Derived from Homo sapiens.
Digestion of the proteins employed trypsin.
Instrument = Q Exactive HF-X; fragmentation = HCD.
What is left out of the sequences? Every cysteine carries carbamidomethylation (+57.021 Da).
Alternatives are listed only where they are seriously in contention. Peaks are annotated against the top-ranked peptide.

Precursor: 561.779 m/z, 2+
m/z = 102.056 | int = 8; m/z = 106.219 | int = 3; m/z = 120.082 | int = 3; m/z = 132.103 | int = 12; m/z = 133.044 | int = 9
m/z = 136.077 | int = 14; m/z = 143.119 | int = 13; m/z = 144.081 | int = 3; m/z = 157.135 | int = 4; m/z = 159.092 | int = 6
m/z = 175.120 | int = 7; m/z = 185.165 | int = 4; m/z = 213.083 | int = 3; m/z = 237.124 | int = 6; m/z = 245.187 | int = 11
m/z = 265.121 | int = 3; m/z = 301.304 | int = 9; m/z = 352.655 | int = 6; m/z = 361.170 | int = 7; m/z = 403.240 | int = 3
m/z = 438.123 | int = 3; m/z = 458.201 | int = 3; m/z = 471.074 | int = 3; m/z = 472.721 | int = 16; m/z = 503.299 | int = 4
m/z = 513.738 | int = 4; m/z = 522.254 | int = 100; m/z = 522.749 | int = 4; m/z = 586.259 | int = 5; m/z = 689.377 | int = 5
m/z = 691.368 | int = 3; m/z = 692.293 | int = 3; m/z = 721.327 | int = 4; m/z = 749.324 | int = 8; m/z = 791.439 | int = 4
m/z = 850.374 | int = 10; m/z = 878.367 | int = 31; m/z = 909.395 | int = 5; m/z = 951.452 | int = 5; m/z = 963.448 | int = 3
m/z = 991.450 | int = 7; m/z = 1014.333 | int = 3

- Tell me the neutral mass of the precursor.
  That works out to 1121.543 Da: (m/z − 1.00728) × 2.

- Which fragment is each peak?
  132.10: y1 +L
245.19: y2 +L
458.20: b4
586.26: b5 +Q
749.32: b6 +Y
878.37: b7 +E
991.45: b8 +L
721.33: a6
850.37: a7
102.06: immonium E
136.08: immonium Y

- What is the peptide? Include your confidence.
  1) ADRDQYELL (firm, 99%)

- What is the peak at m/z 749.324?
  The signal at m/z 749.324 is annotated b6: the first 6 residues (ADRDQY), charge 1+.

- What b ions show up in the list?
  b4, b5, b6, b7 and b8.

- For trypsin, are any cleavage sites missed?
  It contains 1, located after R3.

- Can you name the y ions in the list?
  y1 and y2.